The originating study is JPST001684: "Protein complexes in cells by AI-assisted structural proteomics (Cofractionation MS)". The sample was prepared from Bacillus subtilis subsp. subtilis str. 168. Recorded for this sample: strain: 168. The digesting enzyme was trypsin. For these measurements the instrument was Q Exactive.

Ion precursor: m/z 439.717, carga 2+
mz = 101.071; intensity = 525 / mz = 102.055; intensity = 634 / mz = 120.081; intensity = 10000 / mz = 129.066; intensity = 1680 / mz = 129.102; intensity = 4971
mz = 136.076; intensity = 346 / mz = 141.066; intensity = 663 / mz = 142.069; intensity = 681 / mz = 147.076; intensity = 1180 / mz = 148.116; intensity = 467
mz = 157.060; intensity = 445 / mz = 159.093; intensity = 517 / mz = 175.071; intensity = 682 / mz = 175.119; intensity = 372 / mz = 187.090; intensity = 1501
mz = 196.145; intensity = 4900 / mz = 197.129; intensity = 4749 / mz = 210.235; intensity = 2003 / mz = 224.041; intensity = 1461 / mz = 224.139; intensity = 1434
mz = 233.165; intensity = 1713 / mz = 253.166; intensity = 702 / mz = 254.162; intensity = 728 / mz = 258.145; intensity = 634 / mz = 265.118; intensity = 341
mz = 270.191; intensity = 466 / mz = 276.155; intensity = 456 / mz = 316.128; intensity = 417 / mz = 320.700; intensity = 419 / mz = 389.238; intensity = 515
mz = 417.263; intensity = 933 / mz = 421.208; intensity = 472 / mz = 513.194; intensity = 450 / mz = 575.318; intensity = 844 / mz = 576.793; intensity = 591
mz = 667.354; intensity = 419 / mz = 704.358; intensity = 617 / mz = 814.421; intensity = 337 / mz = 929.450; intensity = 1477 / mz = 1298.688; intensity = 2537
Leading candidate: SSEWLEK
Estimated confidence: 0.90
Modified residues: none
Chemical formula: C39H59N9O14
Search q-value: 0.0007
From protein: 2-succinyl-5-enolpyruvyl-6-hydroxy-3-cyclohexene-1-carboxylate synthase (menD, P23970)
Protein positions: 354-360
Precursor neutral mass: 877.419 Da
Fragment ions: imm. E = 102.055, y1-H2O = 129.102, a2 = 147.076, b2-H2O = 157.060, imm. W = 159.093, b2 = 175.071, y2-H2O = 258.145, y2 = 276.155, y3 = 389.238, y4 = 575.318, y5 = 704.358